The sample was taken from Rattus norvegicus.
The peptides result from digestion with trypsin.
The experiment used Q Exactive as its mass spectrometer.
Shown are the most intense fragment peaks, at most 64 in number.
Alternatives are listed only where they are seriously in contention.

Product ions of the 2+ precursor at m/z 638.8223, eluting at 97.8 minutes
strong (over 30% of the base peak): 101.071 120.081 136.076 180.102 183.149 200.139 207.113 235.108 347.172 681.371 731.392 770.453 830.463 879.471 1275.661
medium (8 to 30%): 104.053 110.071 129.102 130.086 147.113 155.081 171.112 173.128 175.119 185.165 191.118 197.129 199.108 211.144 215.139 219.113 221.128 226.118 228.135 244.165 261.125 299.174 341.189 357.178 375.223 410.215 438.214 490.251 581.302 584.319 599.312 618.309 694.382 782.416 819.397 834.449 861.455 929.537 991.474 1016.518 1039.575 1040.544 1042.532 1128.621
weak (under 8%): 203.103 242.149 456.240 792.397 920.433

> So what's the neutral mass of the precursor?
Take the m/z, subtract 1.00728, multiply what remains by 2, and you get 1275.630 Da.

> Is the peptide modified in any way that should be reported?
Negative.

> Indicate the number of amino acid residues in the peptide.
The peptide is 11 residues long.

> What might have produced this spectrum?
SFYPTPGPWPK (near certain)

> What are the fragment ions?
136.076 imm Y; 681.371 y6; 120.081 imm F; 879.471 y8; 207.113 a2; 235.108 b2; 129.102 y1-H2O; 147.113 y1; 244.165 y2; 1042.532 y9; 438.214 internal-PGPW; 130.086 y1-NH3; 861.455 y8-H2O; 782.416 y7; 584.319 y5; 341.189 y6²⁺
Another precursor seems to contribute: FAQVVLQDLDK [z=2] - 219.113 b2; 347.172 b3; 375.223 y3; 490.251 y4; 618.309 y5; 731.392 y6; 830.463 y7; 1128.621 y10